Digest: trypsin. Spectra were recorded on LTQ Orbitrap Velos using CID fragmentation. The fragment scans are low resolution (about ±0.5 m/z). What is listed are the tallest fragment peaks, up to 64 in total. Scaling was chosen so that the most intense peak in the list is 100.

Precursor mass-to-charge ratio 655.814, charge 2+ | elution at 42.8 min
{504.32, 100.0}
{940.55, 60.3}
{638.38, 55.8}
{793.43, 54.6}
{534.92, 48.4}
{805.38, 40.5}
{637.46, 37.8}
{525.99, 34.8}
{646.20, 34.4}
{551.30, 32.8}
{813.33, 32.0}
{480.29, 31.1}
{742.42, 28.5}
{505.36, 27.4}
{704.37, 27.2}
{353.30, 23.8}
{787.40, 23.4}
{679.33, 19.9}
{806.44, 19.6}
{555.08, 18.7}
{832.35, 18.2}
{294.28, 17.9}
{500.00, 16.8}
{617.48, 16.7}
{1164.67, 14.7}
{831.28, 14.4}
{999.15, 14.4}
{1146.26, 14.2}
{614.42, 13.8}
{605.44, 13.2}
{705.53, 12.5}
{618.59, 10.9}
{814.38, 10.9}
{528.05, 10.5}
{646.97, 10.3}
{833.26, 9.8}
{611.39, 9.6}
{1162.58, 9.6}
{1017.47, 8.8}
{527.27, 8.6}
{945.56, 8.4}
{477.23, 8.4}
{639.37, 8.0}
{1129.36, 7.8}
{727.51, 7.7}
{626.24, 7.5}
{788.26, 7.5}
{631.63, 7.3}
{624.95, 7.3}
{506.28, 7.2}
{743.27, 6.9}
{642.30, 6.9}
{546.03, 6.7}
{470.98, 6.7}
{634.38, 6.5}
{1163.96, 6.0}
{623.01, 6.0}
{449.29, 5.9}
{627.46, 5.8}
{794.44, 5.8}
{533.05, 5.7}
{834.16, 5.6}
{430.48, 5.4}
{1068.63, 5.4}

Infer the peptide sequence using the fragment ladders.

For the precursor at m/z 655.814 in charge state 2+, the neutral mass is 1309.613 Da.

y ladder, starting at 19.018 for water plus a proton, read from the C-terminus:
y2 294.28: +275.26 = a gap that could be C(+57.02) + D, or F + K/Q, or K/Q + M(+15.99)
y3 480.29: +186.01 = W
y4 551.30: +71.01 = A
y5 679.33: +128.03 = K/Q
y6 793.43: +114.10 = N
y7 940.55: +147.12 = F
y8 1068.63: +128.08 = K/Q
Between the last y ion and the whole peptide (MH+): 241.99 = a gap that could be E + L/I, or K/Q + N

The b-ion series, read from the N-terminus, with a start of 1.007 (one proton):
b 1017.47: +1016.46 = a stretch that the mass alone does not identify
b 1164.67: +147.20 = a mass that would fit F, or M(+15.99)
The last b ion falls 127.94 short of MH+ minus water, which corresponds to K/Q

Reading, N- to C-terminus: <gap 241.99>(K/Q)FN(K/Q)AW<gap 147.20>(K/Q) (unresolved stretches are given as masses).

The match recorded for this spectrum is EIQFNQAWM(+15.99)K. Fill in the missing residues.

The gap of 241.99 is EI, calculated 242.127.
The gap of 147.20 is M(+15.99), calculated 147.035.
The peptide's calculated mass is 1309.613 Da.

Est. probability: 99%
Fragment matches:
- y2, 294.28
- y3, 480.29
- y4, 551.30
- y5, 679.33
- y6, 793.43
- y7, 940.55
- y7^2, 470.98
- y8, 1068.63
- y8^2, 534.92
- b8, 1017.47
- b9, 1164.67
- b3-H2O, 353.30
- b5-H2O, 614.42
- b6-H2O, 742.42
- b6-H2O iso1, 743.27
- y6 iso1, 794.44